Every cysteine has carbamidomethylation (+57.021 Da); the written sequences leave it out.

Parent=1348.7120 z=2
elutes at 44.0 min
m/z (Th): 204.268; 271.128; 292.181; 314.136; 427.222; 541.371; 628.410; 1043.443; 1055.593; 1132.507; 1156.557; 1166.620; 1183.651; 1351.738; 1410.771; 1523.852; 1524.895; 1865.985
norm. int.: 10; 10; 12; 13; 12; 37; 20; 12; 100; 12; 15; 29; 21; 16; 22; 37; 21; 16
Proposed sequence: FVDENNLNNILNIQPGCLSPLAIK
Posterior probability: 90%
Modifications: only the fixed ones | Intensity explained: 67% | Observed mass: 2695.409 Da | Order taken from the database: F1-I10, N12-I13, P15-L18, P20-K24
Fragment assignments:
- 541.371: y5
- 628.410: y6
- 1055.593: y10
- 1183.651: y11
- 1410.771: y13
- 1523.852: y14
- 1166.620: y11-NH3
- 1043.443: b9-NH3

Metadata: Sample conditions: organism: Plasmodium falciparum; strain: NF54; extract: streptavidin pull-down of biotinylated proteins; method: nanoLC-MS/MS Orbitrap Exploris 480 DDA positive mode. Enzyme: trypsin. Fragmentation | HCD.